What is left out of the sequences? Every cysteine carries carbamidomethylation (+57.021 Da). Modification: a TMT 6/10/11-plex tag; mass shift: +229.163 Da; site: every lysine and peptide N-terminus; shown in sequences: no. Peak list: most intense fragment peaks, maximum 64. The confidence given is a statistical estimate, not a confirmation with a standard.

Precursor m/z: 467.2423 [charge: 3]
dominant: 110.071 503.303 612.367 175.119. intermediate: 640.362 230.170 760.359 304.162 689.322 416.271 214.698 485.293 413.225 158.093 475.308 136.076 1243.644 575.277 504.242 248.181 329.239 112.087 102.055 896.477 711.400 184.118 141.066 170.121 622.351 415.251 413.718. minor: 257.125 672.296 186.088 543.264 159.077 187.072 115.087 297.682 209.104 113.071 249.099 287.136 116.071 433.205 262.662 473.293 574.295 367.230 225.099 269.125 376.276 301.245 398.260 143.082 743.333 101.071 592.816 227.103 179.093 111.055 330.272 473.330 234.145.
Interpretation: VSSHANAAQ[+0.9840]ER - confident
PTMs: deamidation on Q9
Formula: C54[13C]4H95N18[15N]O21
Calculated mass: 1398.7054 Da
Intensity explained: 80%
Residues whose order the peaks leave open: none
Peak labels: 102.055: Imm-E; 110.071: Imm-H; 112.087: Imm-R-NH3; 115.087: int AA-CO; 143.082: int AA; 158.093: y1-NH3; 175.119: y1; 186.088: int AN; 209.104: int HA; 225.099: int SH; 230.170: cleaved tag; 257.125: int ANA; 287.136: y2-NH3; 301.245: a1; 304.162: y2; 329.239: b1; 398.260: b2-H2O; 413.225: b6²⁺; 416.271: b2; 433.205: y3; 475.308: a3; 485.293: b3-H2O; 503.303: b3; 504.242: y4; 575.277: y5; 612.367: a4; 622.351: b4-H2O; 640.362: b4; 672.296: y6-NH3; 689.322: y6; 711.400: b5; 743.333: y7-NH3; 760.359: y7; 896.477: b7

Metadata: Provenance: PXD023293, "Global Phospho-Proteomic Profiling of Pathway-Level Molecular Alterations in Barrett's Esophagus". In terms of species, the sample is from Homo sapiens. Sample details: material: esophageal biopsy; multiplexed: Barrett's esophagus, paired adjacent normal and non-Barrett's control biopsies. The protein sample was treated with trypsin for digestion. Acquired on Q Exactive HF-X. Processing: isotope clusters collapsed and converted to charge 1; other peaks left as measured.